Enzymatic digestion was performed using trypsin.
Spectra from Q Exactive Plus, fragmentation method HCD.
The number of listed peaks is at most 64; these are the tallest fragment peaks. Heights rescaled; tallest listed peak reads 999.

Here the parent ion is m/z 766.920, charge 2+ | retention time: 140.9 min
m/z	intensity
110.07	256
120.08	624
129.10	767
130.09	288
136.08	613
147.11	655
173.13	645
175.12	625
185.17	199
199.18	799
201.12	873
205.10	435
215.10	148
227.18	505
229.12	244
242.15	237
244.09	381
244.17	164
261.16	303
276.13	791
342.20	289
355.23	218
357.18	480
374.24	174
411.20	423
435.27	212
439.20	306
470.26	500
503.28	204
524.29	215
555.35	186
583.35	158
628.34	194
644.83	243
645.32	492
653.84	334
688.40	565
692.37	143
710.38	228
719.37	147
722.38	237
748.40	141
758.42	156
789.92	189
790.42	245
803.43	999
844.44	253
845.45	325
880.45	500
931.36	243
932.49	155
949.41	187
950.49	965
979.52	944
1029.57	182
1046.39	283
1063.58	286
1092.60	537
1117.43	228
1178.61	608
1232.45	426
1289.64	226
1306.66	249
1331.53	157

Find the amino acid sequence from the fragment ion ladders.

The precursor m/z of 766.920 at charge 2+ translates to a neutral mass of 1531.825 Da.

y ladder from the C-terminus, baseline water + proton = 19.018:
y1 147.11: +128.09 = K
y2 261.16: +114.05 = N
y3 374.24: +113.08 = L/I
y4 503.28: +129.04 = E
y6 688.40: +185.12 = possibly G + K (order not shown)
y7 803.43: +115.03 = tentatively D
y8 950.49: +147.06 = F
y9 1063.58: +113.09 = L/I
y10 1178.61: +115.03 = D
y11 1306.66: +128.05 = Q
From the last y ion to the intact peptide (MH+): 226.17 = tentatively L/I + L/I

b ladder as read from the N-terminus, with a proton (1.007) as the base:
b2 227.18: +226.17 = tentatively L/I + L/I
b3 355.23: +128.05 = Q
b4 470.26: +115.03 = D
b5 583.35: +113.09 = L/I
b7 845.45: +262.10 = possibly D + F, or M + M (order not shown)

Partial sequence: <226.17>QDLF<115.03><185.12>ELNK. L stands for leucine or isoleucine, which have the same mass.

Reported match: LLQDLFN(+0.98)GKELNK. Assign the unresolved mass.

LL accounts for the 226.17 gap (calc. 226.168).
N(+0.98) accounts for the 115.03 gap (calc. 115.027).
GK accounts for the 185.12 gap (calc. 185.116).
Whole peptide: calculated 1531.825 Da, measured 1531.825.

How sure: high, 99%
Labelled peaks:
* 147.11 = y1
* 261.16 = y2
* 374.24 = y3
* 503.28 = y4
* 688.40 = y6
* 803.43 = y7
* 950.49 = y8
* 1063.58 = y9
* 1178.61 = y10
* 1306.66 = y11
* 653.84 = y11++
* 710.38 = y12++
* 227.18 = b2
* 355.23 = b3
* 470.26 = b4
* 583.35 = b5
* 845.45 = b7
* 129.10 = y1-H2O
* 130.09 = y1-NH3
* 932.49 = y8-H2O
* 1289.64 = y11-NH3
* 644.83 = y11-H2O++
* 645.32 = y11-NH3++
* 628.34 = b11-NH3++
* 199.18 = a2
* 555.35 = a5
* 201.12 = internal-DL-CO
* 229.12 = internal-DL
* 242.15 = internal-LQ
* 244.09 = internal-QD
* 357.18 = internal-LQD
* 120.08 = immonium F